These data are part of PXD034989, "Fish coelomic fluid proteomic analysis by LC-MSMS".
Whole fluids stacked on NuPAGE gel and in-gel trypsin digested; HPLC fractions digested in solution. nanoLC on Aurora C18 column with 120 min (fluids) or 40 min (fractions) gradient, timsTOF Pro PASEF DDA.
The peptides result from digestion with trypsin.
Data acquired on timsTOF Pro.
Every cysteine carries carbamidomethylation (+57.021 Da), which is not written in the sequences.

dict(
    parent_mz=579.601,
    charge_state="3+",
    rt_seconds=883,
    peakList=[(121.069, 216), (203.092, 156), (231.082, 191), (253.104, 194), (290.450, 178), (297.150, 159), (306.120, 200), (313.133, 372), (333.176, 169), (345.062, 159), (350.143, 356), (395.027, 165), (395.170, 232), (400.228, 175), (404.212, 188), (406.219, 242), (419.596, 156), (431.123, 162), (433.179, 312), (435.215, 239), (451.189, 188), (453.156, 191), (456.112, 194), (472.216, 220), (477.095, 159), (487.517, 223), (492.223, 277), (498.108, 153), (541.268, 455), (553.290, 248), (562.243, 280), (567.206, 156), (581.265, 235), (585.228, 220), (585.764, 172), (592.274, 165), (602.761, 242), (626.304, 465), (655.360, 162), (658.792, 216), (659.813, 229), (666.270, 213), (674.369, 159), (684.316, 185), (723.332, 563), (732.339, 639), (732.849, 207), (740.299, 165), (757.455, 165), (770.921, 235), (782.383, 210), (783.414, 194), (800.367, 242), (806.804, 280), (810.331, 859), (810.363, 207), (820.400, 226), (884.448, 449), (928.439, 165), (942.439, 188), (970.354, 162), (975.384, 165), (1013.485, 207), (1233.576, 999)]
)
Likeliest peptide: LCPDHTETELHAGEK
ID confidence: 0.99
Not ruled out: none found
Modified residues: only the fixed ones; Intensity explained: 29%; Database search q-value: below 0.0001; Precursor neutral mass: 1735.781 Da; Order not shown by the fragments: L1-C2, P3-D4, H5-T6, T8-L10, G13-K15
Peak assignments:
y3 333.176
internal-PDH 350.143
y4 404.212
internal-PDHT 451.189
y5 541.268
y11²⁺ 626.304
y13-H2O²⁺ 723.332
y13²⁺ 732.339
y8 884.448
y9 1013.485
y11-H2O 1233.576